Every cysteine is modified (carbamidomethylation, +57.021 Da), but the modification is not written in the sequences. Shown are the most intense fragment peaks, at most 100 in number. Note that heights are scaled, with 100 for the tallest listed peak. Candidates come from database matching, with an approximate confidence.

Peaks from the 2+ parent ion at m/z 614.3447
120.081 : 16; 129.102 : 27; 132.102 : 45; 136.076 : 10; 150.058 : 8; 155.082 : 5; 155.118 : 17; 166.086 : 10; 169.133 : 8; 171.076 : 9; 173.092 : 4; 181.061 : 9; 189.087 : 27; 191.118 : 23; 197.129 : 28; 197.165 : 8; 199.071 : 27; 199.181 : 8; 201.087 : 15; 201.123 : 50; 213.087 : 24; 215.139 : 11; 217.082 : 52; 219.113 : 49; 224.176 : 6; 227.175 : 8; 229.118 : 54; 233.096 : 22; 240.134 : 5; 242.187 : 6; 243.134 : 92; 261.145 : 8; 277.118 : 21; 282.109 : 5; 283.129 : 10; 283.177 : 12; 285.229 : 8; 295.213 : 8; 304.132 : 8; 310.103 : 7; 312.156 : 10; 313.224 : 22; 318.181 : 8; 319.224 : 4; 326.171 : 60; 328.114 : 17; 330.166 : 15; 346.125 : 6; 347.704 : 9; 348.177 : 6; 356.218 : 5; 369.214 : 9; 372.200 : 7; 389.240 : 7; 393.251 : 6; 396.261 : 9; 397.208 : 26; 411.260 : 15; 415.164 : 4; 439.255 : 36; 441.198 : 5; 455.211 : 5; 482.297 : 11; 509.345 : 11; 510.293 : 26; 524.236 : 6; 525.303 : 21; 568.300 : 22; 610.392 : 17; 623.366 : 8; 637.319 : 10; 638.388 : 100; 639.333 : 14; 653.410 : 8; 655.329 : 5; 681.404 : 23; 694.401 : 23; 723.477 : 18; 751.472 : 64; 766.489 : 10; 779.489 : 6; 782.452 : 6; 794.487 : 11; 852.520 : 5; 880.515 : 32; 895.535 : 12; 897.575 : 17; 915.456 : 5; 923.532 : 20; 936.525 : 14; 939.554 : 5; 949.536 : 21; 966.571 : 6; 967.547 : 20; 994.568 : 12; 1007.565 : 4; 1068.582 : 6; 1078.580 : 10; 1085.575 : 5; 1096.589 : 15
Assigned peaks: {"132.10": "y1", "261.15": "y2", "348.18": "y3", "242.19": "b2", "313.22": "b3", "525.30": "b5", "638.39": "b6", "751.47": "b7", "880.52": "b8", "967.55": "b9", "1096.59": "b10", "243.13": "y2-H2O", "330.17": "y3-H2O", "224.18": "b2-H2O", "295.21": "b3-H2O", "393.25": "b4-NH3", "949.54": "b9-H2O", "1078.58": "b10-H2O", "285.23": "a3", "610.39": "a6", "723.48": "a7", "852.52": "a8", "939.55": "a9", "326.17": "PDL internal", "328.11": "ESE-H2O internal", "346.13": "ESE internal", "356.22": "LIE internal", "397.21": "IAPD internal", "439.26": "PDLI internal", "568.30": "PDLIE internal", "655.33": "PDLIES internal"}
Proposed sequence: KIAPDLIESEL
How sure: high, 99%
Modifications: none
Chemical formula: C55H94N12O19
Precursor error: -0.8 ppm
Backbone bonds with an ion: 8 of 10
Taxon: Caenorhabditis elegans
Neutral mass: 1226.675 Da
Order taken from the database: K1-I2, P4-D5

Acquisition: Material from Caenorhabditis elegans was analysed. Proteins were cut into peptides with chymotrypsin.